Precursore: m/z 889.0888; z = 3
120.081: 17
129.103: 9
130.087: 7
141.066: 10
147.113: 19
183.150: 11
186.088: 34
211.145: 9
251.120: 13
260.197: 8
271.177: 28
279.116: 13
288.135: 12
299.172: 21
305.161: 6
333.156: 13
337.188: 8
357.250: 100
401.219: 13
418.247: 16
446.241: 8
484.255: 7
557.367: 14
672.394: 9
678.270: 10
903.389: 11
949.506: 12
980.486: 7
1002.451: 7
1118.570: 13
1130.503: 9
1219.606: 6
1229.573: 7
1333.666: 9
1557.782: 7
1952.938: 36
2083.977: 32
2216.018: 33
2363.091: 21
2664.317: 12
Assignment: [Acetyl]-M[Oxidation]FHGFPQVQVVSDDAPTGESIFAK
Confidence: 0.90
Formula: C120H177N29O38S
Calculated mass: 2664.2530 Da
Precursor error: -3.2 ppm
From protein: Uncharacterized protein (Tb08.29O4.300, Q57VN5)
Species: Trypanosoma brucei
Measured neutral mass: 2664.245 Da
Identified fragments: F immonium at 120.081 | y_1-H2O at 129.103 | y_1-NH3 at 130.087 | y_1 at 147.113 | b_5 at 678.270 | b_7 at 903.389 | y_9 at 949.506 | b_8 at 1002.451 | b_9 at 1130.503 | b_10 at 1229.573

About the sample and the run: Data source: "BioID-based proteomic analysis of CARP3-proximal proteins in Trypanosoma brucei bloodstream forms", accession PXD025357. Sample from Trypanosoma brucei. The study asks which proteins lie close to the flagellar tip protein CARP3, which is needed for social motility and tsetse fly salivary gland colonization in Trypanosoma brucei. Sample details: material: cells; time: bloodstream form. Digestion: trypsin. Instrument used: Q Exactive. Multiply charged fragments may be listed at their singly charged m/z, since the data were charge-deconvoluted.